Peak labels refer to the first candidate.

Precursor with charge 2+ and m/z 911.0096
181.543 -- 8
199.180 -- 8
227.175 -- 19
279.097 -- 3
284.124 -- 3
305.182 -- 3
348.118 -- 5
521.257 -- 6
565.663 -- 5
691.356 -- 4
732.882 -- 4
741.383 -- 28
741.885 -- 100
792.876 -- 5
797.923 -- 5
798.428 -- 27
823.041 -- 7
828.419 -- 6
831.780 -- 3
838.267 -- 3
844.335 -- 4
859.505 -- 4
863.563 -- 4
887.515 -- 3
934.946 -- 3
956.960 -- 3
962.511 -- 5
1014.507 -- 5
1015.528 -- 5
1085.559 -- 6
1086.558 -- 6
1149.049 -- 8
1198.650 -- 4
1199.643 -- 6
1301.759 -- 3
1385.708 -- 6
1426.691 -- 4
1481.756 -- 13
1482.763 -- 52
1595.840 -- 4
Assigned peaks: 305.182: y(3) +GTK, 521.257: y(5) +SE, 691.356: y(7) +AV, 828.419: y(8) +H, 1085.559: y(10) +AK(+58.01), 1198.650: y(11) +L, 1481.756: y(14) +PGE, 741.383: y(14)²⁺, 797.923: y(15)²⁺ +L, 227.175: b(2) +LL, 199.180: a(2), 284.124: internal PGE, 1086.558: y(10)+i, 1199.643: y(11)+i
Putative IDs:
- LLLPGELAK(+58.01)HAVSEGTK - favoured
Measured neutral mass: 1820.005 Da

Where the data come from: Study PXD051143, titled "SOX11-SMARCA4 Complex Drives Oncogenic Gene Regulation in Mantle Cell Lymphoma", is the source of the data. Sample organism: Homo sapiens. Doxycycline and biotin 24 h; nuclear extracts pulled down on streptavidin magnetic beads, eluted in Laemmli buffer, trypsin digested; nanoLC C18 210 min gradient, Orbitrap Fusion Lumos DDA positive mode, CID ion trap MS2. Recorded for this sample: strain: JVM2; material: nuclear protein extract; genotype: BioID2-SOX11 fusion; treatment: doxycycline 0.1 ug/mL and biotin 50 uM; time: 24 h; extract: streptavidin pull-down of biotinylated proteins. The enzyme used for digestion was trypsin. MS instrument: Orbitrap Fusion Lumos | fragmentation: HCD.